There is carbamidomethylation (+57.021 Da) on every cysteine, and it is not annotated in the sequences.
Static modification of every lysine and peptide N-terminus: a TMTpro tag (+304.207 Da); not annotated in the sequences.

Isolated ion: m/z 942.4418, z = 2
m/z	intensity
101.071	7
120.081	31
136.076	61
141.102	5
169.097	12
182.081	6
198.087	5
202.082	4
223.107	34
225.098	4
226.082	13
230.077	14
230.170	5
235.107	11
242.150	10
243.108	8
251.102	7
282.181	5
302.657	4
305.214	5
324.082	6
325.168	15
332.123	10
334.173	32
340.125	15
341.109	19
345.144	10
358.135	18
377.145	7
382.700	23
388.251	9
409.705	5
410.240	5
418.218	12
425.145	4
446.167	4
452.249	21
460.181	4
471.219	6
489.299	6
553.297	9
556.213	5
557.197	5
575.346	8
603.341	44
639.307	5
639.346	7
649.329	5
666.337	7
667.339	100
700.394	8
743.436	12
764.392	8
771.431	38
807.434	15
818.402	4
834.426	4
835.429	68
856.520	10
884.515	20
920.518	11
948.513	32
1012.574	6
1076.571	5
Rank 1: M(ox)TNPAIQNDFSYY
Probability: 99%
Could also be: none in contention
Chemical formula: C78[13C]7H123N17[15N]2O27S; Calculated mass: 1882.8732 Da; Matched intensity: 74%; Organism: Homo sapiens; Neutral mass: 1882.869 Da; Termini: one end was not made by the enzyme; Residues whose order the peaks leave open: N8-S11
Ions assigned: 667.339 -> b3+, 835.429 -> b5+, 136.076 -> immonium Y, 603.341 -> b3-CH4SO+, 771.431 -> b5-CH4SO+, 223.107 -> int SY-CO, 948.513 -> b6+, 120.081 -> immonium F, 452.249 -> b1+, 884.515 -> b6-CH4SO+, 358.135 -> int QND, 807.434 -> a5+, 230.077 -> int ND, 169.097 -> int PA, 920.518 -> a6+, 235.107 -> int FS, 345.144 -> y2+, 242.150 -> int IQ, 553.297 -> b2+, 243.108 -> int QN, 700.394 -> b4-CH4SO+, 764.392 -> b4+, 101.071 -> immonium Q, 639.346 -> a3+, 377.145 -> int NDF, 251.102 -> int SY, 182.081 -> y1+, 489.299 -> b2-CH4SO+, 1012.574 -> b7-CH4SO+, 471.219 -> int IQND, 282.181 -> int PAI, 141.102 -> int PA-CO, 410.240 -> int PAIQ, 305.214 -> whole tag, 649.329 -> b3-H2O+, 639.307 -> int PAIQND, 1076.571 -> b7+, 202.082 -> int ND-CO, 818.402 -> b5-NH3+

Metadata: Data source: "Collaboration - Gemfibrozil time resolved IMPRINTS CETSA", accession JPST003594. The sample was sourced from Homo sapiens. Recorded for this sample: strain: PC3; fraction: 5. The proteins underwent trypsin digestion. Instrument used: Q Exactive. Fragmentation used: HCD.